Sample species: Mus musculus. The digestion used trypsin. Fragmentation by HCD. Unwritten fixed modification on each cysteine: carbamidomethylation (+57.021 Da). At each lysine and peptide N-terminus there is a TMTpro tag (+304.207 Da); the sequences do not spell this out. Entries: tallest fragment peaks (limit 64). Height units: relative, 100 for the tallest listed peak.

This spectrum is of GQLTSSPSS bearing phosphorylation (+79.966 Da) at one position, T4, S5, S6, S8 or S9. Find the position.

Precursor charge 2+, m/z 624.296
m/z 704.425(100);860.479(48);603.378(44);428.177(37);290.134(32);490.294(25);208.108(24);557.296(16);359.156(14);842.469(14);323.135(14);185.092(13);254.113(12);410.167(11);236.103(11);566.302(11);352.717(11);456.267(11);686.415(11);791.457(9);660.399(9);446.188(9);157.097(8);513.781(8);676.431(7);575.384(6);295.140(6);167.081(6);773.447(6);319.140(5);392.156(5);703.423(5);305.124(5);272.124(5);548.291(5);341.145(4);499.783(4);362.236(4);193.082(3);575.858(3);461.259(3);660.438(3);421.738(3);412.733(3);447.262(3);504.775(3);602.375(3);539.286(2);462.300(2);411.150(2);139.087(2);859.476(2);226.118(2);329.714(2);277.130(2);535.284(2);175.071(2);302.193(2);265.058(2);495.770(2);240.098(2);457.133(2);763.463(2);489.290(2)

A modification at S6 accounts for y4 at 457.133 and b5 at 791.457, whereas one at S5 does not. The site that agrees with y4 at 457.133, b4 at 704.425 and b5 at 791.457 is S6 and not T4. Localization to S6 is in line with y2 at 193.082 and y3 at 290.134; localization to S8 is not. S6 carries the modification: GQLTSS(+79.97)PSS.

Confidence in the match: 99%
Ion assignments:
193.082,y2
290.134,y3
457.133,y4
362.236,b1
490.294,b2
603.378,b3
704.425,b4
791.457,b5
175.071,y2-18
272.124,y3-18
359.156,y4-98
446.188,y5-98
686.415,b4-18
773.447,b5-18
860.479,b6-98
462.300,a2
575.384,a3
676.431,a4
763.463,a5
157.097,internal PS-28
167.081,internal PS-18
185.092,internal PS
265.058,internal S(+79.97)P